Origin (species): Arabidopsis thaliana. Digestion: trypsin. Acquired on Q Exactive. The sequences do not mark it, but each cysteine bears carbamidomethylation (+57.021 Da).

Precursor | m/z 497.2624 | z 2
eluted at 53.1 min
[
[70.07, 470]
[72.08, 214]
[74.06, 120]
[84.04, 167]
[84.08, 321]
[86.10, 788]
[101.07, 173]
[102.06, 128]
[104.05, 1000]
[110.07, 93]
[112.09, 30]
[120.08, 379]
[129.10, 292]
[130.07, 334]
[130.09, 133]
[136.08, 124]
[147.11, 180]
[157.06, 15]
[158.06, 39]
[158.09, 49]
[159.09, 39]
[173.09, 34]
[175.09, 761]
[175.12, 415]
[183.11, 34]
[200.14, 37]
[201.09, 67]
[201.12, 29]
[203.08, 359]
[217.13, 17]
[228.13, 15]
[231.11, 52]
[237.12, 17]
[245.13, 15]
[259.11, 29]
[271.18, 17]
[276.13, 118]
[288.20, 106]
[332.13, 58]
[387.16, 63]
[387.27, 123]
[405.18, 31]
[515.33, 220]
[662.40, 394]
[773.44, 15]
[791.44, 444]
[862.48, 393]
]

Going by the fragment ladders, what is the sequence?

Converting the precursor at m/z 497.2624 (2+) to neutral mass gives 992.510 Da.

From the C-terminus, the y series, with water plus one proton (19.018) as its origin:
y1 175.12: +156.10 = R
y2 288.20: +113.08 = L/I
y3 387.27: +99.07 = V
y4 515.33: +128.06 = Q
y5 662.40: +147.07 = F
y6 791.44: +129.04 = E
y7 862.48: +71.04 = A
Spacing between the final y ion and MH+: 131.04 = M

b ladder as read from the N-terminus, with a proton (1.007) as the base:
b2 203.08: +202.07 = a gap consistent with A + M, or D + S
b3 332.13: +129.05 = E

This spectrum was matched to MAEFQVLR, which has a computed mass of 992.511 Da. The ladders do not distinguish L from I.

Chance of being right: 99%
Fragment matches:
m/z 72.08: immonium V
m/z 84.04: immonium E-H2O
m/z 86.10: immonium L/I
m/z 101.07: immonium Q
m/z 102.06: immonium E
m/z 104.05: immonium M
m/z 112.09: immonium R-NH3
m/z 120.08: immonium F
m/z 158.09: y(1)-NH3
m/z 173.09: int(AE-CO)
m/z 175.09: a(2)
m/z 175.12: y(1)
m/z 200.14: int(QV-CO)
m/z 201.09: int(AE)
m/z 203.08: b(2)
m/z 228.13: int(QV)
m/z 271.18: y(2)-NH3
m/z 276.13: int(FQ)
m/z 288.20: y(2)
m/z 332.13: b(3)
m/z 387.16: int(EFQ-H2O)
m/z 387.27: y(3)
m/z 405.18: int(EFQ)
m/z 515.33: y(4)
m/z 662.40: y(5)
m/z 773.44: y(6)-H2O
m/z 791.44: y(6)
m/z 862.48: y(7)